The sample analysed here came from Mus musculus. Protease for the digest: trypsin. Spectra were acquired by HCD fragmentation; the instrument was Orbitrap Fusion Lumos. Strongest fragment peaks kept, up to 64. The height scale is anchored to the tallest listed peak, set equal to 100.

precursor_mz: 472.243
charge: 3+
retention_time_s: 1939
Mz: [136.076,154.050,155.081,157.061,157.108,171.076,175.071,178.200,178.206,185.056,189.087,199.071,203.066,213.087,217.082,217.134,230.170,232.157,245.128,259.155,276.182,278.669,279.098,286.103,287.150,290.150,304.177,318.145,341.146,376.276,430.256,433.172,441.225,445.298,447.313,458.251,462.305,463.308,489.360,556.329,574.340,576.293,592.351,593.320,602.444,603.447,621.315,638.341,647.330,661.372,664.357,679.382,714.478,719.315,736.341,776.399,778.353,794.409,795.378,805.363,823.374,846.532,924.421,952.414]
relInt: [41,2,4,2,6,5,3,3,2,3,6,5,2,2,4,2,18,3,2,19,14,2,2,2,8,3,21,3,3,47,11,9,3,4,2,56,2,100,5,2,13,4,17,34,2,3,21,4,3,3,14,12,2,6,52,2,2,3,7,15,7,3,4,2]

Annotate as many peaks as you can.
y1 +K(+229.16) at 376.28, y2 +S at 463.31, y2 2+ at 232.16, y3 +E at 592.35, y4 +S at 679.38, y5 +D at 794.41, b2 +RF at 304.18, b4 +PG at 458.25, b5 +Y at 621.32, b6 +D at 736.34, b7 +S at 823.37, b8 +E at 952.41, y2-H2O at 445.30, y3-H2O at 574.34, y4-H2O at 661.37, y5-H2O at 776.40, b2-NH3 at 287.15, b4-NH3 at 441.23, b6-NH3 at 719.32, b7-H2O at 805.36, a2 at 276.18, a4 at 430.26, a5 at 593.32, a7 at 795.38, a8 at 924.42, internal PG at 155.08, internal DS-CO at 175.07, internal DS-H2O at 185.06, internal SE-CO at 189.09, internal SE-H2O at 199.07, internal DS at 203.07, internal SE at 217.08, internal FP-CO at 217.13, internal FP at 245.13, internal YD at 279.10, internal PGY at 318.15, internal PGYD at 433.17, immonium Y at 136.08, tag ion at 230.17

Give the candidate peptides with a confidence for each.
RFPGYDSESK(+229.16)
Assignment confidence: 99%
Close rivals: none

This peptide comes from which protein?
Large ribosomal subunit protein uL18 (Rpl5, P47962), residues 179 to 188.

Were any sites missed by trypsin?
Uncut after R1; total 1.

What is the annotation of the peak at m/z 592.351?
That's y3 at m/z 592.351, in other words the last 3 residues (ESK), charge 1+.